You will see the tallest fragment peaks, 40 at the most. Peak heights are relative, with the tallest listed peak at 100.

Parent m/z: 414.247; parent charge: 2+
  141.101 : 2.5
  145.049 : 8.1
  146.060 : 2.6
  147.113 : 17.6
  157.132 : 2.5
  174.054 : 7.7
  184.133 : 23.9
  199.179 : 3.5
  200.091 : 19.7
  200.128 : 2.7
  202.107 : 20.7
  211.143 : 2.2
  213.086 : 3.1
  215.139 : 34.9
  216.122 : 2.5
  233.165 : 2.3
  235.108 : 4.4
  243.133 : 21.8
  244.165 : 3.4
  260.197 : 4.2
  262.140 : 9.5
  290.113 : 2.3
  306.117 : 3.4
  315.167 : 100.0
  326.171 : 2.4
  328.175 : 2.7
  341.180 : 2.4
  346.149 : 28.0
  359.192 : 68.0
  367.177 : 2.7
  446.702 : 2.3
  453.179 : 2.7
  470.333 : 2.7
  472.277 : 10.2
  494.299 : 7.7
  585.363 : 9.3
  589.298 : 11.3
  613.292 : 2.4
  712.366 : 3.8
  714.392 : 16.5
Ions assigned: 147.113 -> y(1), 262.140 -> y(2), 359.192 -> y(3), 472.277 -> y(4), 585.363 -> y(5), 714.392 -> y(6), 243.133 -> b(2), 341.180 -> y(3)-H2O, 215.139 -> a(2), 326.171 -> int(LPD)
Suggested sequence: LEILPDK, 0.95
Modified residues: none
Molecular formula: C38H66N8O12
Theoretical neutral mass: 826.4800 Da
Explained intensity: 40%
Protein match: histidine kinase (B9G79_02320, A0A1Z3N4S8)
Location: 593-599
Residues the ladder does not order: none

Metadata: Sample conditions: organism: Bdellovibrio bacteriovorus; material: cells; extract: whole cell extract; method: Q Exactive, HCD, 120 min gradient. Cleaved with trypsin. Ion dissociation was performed by HCD.